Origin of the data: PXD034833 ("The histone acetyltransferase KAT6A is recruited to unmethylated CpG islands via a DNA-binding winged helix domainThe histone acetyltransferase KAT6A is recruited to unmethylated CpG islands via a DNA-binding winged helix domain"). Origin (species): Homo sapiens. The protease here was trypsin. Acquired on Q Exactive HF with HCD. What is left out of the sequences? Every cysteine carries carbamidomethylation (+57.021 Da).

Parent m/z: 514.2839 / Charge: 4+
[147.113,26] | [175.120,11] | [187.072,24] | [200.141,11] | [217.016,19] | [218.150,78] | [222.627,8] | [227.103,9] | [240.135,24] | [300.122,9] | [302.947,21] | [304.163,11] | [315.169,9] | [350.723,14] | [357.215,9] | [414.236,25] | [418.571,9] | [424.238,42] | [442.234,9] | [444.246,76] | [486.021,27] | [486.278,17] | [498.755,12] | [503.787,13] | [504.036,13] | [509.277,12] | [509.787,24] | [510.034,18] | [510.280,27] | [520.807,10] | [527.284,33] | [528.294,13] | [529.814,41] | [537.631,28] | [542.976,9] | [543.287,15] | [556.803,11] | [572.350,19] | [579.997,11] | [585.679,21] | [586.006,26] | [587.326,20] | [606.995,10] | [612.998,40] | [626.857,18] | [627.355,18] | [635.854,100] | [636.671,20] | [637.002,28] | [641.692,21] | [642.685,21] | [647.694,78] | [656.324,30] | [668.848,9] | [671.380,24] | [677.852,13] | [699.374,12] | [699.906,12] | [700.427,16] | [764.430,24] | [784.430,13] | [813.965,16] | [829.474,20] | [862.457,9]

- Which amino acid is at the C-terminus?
  Lysine, K.

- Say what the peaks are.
  147.113 (y1 +K), 218.150 (y2 +A), 444.246 (y4 +PE), 222.627 (y4++), 572.350 (y5 +K), 700.427 (y6 +K), 350.723 (y6++), 829.474 (y7 +E), 529.814 (y9++ +TK), 587.326 (y10++ +D), 635.854 (y11++ +P), 424.238 (y11+++), 699.906 (y12++ +K), 764.430 (y13++ +E), 813.965 (y14++ +V), 542.976 (y14+++), 585.679 (y15+++ +K), 647.694 (y17+++ +GE), 486.021 (y17++++), 300.122 (b3 +(ac)-AGE), 527.284 (b5 +KV), 656.324 (b6 +E), 784.430 (b7 +K), 498.755 (b9++ +PD), 677.852 (b12++ +TKE), 537.631 (b14+++ +KK), 612.998 (b16+++ +PE), 636.671 (b17+++ +A), 200.141 (y2-H2O), 520.807 (y9-H2O++), 626.857 (y11-H2O++), 509.277 (b5-H2O), 668.848 (b12-H2O++), 509.787 (p-H2O++++), 510.034 (p-NH3++++), 187.072 (internal GE), 227.103 (internal PE), 315.169 (internal GEK), 357.215 (internal EKV), 414.236 (internal GEKV), 442.234 (internal KPDT), 699.374 (internal PDTKEK), 510.280 (p-NH3++++ isotope), 627.355 (y11-H2O++ isotope), 637.002 (b17+++ isotope)

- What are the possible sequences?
  (ac)-AGEKVEKPDTKEKKPEAK (very high, 99%)